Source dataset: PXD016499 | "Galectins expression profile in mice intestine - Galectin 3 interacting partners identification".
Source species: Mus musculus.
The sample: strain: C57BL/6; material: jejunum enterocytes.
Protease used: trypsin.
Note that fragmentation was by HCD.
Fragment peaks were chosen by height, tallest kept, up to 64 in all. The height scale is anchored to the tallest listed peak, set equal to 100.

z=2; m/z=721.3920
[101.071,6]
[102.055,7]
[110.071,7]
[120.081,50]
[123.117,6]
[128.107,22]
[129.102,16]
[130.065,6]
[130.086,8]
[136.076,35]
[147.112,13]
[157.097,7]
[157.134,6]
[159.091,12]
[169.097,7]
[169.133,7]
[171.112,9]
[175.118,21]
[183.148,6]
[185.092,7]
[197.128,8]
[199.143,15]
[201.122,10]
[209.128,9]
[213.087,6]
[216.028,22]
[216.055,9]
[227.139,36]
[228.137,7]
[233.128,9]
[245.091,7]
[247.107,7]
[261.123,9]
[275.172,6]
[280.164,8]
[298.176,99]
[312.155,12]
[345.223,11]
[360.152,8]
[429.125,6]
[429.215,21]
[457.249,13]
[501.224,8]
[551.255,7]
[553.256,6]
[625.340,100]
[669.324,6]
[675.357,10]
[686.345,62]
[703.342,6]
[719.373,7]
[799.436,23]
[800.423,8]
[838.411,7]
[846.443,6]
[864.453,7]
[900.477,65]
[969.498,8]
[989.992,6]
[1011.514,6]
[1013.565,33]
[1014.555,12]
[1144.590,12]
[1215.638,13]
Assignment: (+42.01)-LAAMLTLPEDVAR
How sure: 80%
Also possible: other, probability 20%
Neutral mass: 1440.769 Da
Labelled peaks:
175.118  y(1) +R
345.223  y(3) +VA
686.345  y(6) +PED
799.436  y(7) +L
900.477  y(8) +T
1013.565  y(9) +L
1144.590  y(10) +M
1215.638  y(11) +A
227.139  b(2) +(+42.01)-LA
298.176  b(3) +A
429.215  b(4) +M
669.324  y(6)-NH3
209.128  b(2)-H2O
280.164  b(3)-H2O
625.340  b(6)-H2O
128.107  a(1)
199.143  a(2)
171.112  VA internal
102.055  immonium E